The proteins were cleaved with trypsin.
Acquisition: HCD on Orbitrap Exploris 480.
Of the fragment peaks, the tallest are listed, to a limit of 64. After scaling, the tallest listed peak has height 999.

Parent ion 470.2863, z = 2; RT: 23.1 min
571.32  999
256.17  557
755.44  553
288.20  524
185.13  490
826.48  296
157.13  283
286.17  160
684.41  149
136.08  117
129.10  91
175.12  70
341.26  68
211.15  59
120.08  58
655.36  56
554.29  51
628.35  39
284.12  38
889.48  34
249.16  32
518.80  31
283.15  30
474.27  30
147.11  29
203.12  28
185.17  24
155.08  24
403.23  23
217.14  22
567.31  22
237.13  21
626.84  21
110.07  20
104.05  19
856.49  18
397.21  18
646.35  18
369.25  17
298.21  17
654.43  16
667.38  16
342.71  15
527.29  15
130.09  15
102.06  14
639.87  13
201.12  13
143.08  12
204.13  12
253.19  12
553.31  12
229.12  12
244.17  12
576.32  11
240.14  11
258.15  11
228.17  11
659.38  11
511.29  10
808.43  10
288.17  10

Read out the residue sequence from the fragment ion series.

The uncharged mass of the precursor at m/z 470.2863 (2+) is 938.558 Da.

For the y series, read from the C-terminus and start from water plus a proton (19.018):
y1 175.12: +156.10 = R
y2 288.20: +113.08 = L/I
y3 403.23: +115.03 = D
y4 474.27: +71.04 = A
y5 571.32: +97.05 = P
y6 684.41: +113.09 = L/I
y7 755.44: +71.03 = A
y8 826.48: +71.04 = A
The last y ion falls 113.09 short of MH+, which corresponds to L/I

b-ion series, N-terminus onward, starting at 1.007 (a proton):
b2 185.13: +184.12 = a mass that would fit A + L/I
b3 256.17: +71.04 = A
b4 369.25: +113.08 = L/I

Sequence matched: IAALPADIR (theoretical mass 938.555 Da). The ladders do not distinguish L from I.

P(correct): 0.99
Peak labels:
internal-AA 143.08
a2 157.13
y1 175.12
b2 185.13
internal-DI-CO 201.12
internal-LP 211.15
a3 228.17
internal-DI 229.12
b3 256.17
y5(2+) 286.17
y2 288.20
a4 341.26
y6(2+) 342.71
b4 369.25
internal-LPAD 397.21
y3 403.23
y4 474.27
y5-H2O 553.31
y5-NH3 554.29
y5 571.32
y6-NH3 667.38
y6 684.41
y7 755.44
y8 826.48